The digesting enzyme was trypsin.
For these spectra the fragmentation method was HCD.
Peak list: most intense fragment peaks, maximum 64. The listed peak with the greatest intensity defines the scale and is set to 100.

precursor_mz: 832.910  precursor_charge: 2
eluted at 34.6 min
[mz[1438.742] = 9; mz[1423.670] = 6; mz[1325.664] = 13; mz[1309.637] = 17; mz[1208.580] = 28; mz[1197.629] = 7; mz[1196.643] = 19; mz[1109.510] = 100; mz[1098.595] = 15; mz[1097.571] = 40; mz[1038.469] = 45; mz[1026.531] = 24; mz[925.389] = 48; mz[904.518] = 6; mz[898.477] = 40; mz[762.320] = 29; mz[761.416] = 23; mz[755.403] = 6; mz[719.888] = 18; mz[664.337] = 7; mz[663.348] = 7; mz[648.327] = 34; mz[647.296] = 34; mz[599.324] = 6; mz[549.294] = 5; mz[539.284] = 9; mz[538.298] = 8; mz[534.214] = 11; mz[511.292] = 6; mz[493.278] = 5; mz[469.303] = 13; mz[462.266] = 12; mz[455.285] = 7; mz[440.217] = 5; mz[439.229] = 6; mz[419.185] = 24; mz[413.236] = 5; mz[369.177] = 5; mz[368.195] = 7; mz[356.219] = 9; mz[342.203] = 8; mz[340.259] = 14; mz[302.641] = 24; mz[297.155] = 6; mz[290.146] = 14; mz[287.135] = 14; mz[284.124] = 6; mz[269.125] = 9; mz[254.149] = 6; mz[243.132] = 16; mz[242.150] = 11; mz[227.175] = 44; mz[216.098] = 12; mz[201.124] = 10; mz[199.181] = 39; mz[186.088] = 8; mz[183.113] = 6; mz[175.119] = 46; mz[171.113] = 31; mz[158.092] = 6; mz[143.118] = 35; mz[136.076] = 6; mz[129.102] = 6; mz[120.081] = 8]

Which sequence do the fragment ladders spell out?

The 2+ precursor at m/z 832.910 corresponds to a neutral mass of 1663.805 Da.

y series read C-terminus first; origin at water plus a proton (19.018):
y1 175.119: +156.101 = R
y2 290.146: +115.027 = D
y3 419.185: +129.039 = E
y4 534.214: +115.029 = D
y5 647.296: +113.082 = L/I
y6 762.320: +115.024 = D
y7 925.389: +163.069 = Y
y8 1038.469: +113.080 = L/I
y9 1109.510: +71.041 = A
y10 1208.580: +99.070 = V
y11 1309.637: +101.057 = T
y12 1423.670: +114.033 = N
What remains between the final y ion and the whole peptide (MH+)? 241.14 = maybe L/I + Q; order not shown

From the N-terminus, the b series, with one proton (1.007) as its origin:
b2 171.113: +170.106 = maybe A + V, or G + L/I; order not shown
b3 242.150: +71.037 = A

Putting the steps together: (170.106 Da)ANTVALYDLDEDR. This is not a full sequence. L = Leu or Ile.

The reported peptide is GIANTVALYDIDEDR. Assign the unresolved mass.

- GI: calculated 170.106, observed 170.106
Its calculated mass is 1663.805 Da, and the precursor gives 1663.805.

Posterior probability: 0.99
Marked peaks:
m/z 175.119: y1+
m/z 290.146: y2+
m/z 419.185: y3+
m/z 534.214: y4+
m/z 647.296: y5+
m/z 762.320: y6+
m/z 925.389: y7+
m/z 1038.469: y8+
m/z 1109.510: y9+
m/z 1208.580: y10+
m/z 1309.637: y11+
m/z 1423.670: y12+
m/z 171.113: b2+
m/z 242.150: b3+
m/z 158.092: y1-NH3+
m/z 439.229: b5-H2O+
m/z 440.217: b5-NH3+
m/z 538.298: b6-H2O+
m/z 539.284: b6-NH3+
m/z 143.118: a2+
m/z 183.113: internal TV-H2O
m/z 186.088: internal AN
m/z 201.124: internal TV
m/z 216.098: internal NT
m/z 269.125: internal ANT-H2O
m/z 287.135: internal ANT
m/z 136.076: imm Y
Likely also present: LILEVAQHLGESTVR, charge 2, m/z 832.97; its peaks: b2+ 227.175, b3+ 340.259, y4+ 462.266, b4+ 469.303, y6+ 648.327, y7+ 761.416, y8+ 898.477, y9+ 1026.531, y10+ 1097.571, y11+ 1196.643